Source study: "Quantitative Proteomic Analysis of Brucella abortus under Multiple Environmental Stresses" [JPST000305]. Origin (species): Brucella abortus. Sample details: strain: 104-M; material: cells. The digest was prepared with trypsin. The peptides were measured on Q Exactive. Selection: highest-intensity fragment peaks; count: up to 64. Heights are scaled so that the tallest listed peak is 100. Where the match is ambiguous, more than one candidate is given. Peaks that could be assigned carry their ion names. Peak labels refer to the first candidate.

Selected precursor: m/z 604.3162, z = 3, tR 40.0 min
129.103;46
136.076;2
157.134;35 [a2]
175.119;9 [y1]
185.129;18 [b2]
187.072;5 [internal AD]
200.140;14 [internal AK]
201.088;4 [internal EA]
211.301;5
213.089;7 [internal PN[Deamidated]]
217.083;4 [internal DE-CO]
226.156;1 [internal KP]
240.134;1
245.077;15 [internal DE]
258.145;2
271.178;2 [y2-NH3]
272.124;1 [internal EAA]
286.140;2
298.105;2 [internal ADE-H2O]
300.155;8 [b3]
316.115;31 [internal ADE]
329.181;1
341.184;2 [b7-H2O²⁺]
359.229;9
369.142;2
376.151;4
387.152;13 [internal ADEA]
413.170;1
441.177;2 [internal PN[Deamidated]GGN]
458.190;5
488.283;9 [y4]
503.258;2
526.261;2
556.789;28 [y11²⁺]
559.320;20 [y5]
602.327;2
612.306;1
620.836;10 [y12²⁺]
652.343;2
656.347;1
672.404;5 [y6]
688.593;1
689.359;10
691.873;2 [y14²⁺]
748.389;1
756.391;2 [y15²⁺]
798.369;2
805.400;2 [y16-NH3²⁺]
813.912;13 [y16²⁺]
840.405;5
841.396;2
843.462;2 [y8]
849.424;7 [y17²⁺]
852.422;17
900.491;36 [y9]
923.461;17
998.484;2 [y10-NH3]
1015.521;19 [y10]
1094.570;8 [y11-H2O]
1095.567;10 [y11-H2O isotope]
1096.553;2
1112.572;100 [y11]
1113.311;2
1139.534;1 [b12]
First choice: LADEAAKPN[Deamidated]GGNLAEAIR (high, 99%)
Modified residues: deamidation on N9
Chemical formula: C76H127N23O28
Theoretical neutral mass: 1809.9221 Da
Mass error: +2.6 ppm
Share of listed intensity explained: 75%
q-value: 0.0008
Measured neutral mass: 1809.927 Da
Order not fixed by the main ion series: G11-N12, E15-I17